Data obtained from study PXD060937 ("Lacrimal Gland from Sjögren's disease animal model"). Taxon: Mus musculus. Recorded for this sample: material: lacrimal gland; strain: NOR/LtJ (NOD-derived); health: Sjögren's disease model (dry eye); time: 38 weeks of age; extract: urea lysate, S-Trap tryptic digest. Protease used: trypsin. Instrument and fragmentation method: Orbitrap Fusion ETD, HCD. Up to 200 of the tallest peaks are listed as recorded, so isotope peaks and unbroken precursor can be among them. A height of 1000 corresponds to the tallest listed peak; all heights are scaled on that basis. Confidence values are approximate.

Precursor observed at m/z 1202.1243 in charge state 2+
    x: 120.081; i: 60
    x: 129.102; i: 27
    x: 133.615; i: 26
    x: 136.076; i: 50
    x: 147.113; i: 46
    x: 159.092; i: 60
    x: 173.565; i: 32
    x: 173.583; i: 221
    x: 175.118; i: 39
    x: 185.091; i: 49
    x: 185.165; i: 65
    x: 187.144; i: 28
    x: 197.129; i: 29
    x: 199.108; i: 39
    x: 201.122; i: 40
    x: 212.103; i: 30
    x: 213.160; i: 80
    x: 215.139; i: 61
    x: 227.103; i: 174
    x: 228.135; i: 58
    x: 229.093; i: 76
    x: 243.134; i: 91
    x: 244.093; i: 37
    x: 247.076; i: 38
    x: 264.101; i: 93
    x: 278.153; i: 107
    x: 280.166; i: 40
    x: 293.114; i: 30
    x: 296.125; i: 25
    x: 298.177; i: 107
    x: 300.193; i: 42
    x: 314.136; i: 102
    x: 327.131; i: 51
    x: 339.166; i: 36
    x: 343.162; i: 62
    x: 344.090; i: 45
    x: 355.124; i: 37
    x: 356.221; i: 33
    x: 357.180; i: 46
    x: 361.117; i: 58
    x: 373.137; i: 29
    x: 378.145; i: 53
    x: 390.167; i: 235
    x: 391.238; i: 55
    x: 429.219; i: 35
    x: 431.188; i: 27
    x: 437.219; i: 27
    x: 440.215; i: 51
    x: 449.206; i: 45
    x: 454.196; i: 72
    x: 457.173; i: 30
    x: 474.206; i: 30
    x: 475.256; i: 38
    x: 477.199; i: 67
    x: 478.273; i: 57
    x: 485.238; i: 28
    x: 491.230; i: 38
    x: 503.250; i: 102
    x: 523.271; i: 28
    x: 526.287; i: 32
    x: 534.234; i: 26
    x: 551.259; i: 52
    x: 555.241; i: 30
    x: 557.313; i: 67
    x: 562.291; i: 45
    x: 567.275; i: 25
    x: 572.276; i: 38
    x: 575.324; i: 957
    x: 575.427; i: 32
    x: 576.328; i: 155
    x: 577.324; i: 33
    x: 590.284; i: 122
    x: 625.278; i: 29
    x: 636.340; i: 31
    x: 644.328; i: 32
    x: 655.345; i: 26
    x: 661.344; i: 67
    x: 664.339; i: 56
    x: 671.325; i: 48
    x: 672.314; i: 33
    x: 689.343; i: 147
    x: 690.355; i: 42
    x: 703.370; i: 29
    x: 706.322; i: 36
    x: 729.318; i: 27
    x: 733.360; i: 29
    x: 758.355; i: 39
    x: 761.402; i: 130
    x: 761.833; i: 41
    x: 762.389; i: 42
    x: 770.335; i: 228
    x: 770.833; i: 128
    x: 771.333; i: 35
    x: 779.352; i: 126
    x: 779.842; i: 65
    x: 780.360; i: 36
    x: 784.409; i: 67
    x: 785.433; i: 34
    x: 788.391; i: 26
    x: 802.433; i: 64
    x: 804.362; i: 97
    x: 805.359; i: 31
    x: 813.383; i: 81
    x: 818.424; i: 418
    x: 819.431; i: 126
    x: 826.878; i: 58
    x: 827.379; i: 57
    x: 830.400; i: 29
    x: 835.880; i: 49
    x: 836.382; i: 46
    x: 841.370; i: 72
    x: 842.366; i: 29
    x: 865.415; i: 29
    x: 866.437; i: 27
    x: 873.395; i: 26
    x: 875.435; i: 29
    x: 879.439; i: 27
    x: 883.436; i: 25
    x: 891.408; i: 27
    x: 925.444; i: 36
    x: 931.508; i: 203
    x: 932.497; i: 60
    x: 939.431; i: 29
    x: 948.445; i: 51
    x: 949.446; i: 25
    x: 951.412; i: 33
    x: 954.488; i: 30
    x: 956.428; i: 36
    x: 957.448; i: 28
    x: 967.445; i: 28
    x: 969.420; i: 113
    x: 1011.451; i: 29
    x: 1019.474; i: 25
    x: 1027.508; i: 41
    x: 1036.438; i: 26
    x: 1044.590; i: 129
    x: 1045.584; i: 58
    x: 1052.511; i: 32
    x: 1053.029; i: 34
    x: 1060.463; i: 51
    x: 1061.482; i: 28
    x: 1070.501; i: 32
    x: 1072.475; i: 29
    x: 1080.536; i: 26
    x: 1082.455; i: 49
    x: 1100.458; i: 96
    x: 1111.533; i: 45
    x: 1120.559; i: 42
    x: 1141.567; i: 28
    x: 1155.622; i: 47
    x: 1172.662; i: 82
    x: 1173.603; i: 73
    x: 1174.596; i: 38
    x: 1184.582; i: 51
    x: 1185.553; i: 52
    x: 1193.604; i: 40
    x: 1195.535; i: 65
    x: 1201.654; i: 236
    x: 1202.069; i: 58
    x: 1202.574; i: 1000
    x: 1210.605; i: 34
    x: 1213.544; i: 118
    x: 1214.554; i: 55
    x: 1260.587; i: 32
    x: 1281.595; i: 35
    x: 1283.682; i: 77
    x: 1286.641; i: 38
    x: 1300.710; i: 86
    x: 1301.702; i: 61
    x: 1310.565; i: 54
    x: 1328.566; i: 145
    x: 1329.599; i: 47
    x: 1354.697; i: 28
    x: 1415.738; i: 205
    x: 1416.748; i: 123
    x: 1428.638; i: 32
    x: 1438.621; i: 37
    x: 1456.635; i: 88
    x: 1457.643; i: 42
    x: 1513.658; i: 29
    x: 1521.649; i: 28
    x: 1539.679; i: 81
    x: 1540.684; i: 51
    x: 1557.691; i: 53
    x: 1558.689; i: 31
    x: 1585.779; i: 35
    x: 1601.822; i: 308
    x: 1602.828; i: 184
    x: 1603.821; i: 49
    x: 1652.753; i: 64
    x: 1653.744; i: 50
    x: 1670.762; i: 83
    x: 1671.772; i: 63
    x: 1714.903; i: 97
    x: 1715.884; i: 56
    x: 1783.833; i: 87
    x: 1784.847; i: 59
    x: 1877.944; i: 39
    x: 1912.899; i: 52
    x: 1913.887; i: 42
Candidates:
1. VLSPEYLWDQQLLGWPSIMK - secure, 99%
Chemical formula: C114H171N25O30S; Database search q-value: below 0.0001; Protein match: Histo-blood group ABO system transferase (Abo, P38649); Location: 297-316; Observed mass: 2402.234 Da; Order not fixed by the main ion series: V1-L2, P4-E5
Peak assignments:
mz,ion
147.11,y1
278.15,y2
391.24,y3
478.27,y4
575.32,y5
761.40,y6
818.42,y7
931.51,y8
1044.59,y9
1172.66,y10
1300.71,y11
1415.74,y12
1601.82,y13
1714.90,y14
213.16,b2
300.19,b3
526.29,b5
802.43,b7
129.10,y1-H2O
557.31,y5-H2O
1155.62,y10-NH3
1283.68,y11-NH3
185.17,a2
1193.60,precursor-NH3++
185.09,int(SP)
199.11,int(PE-CO)
201.12,int(LS)
227.10,int(PE)
244.09,int(DQ)
280.17,int(LSP-H2O)
293.11,int(EY)
296.13,int(SPE-H2O)
298.18,int(LSP)
314.14,int(SPE)
390.17,int(PEY)
429.22,int(PSIM)
477.20,int(SPEY)
485.24,int(DQQL)
503.25,int(PEYL)
804.36,int(PEYLWD)
136.08,imm. Y
159.09,imm. W
576.33,y5 isotope
805.36,int(PEYLWD) isotope
819.43,y7 isotope
1045.58,y9 isotope
1416.75,y12 isotope
1602.83,y13 isotope
1603.82,y13 2nd isotope
Likely interfering peptide: EENLSMHQMLDQTLLELNNM, charge 2, m/z 1202.05; its peaks: y2 264.10, b3 373.14, y3 378.15, y4 491.23, y6 733.36, b9 1100.46, b10 1213.54, b11 1328.57, b14 1670.76, b15 1783.83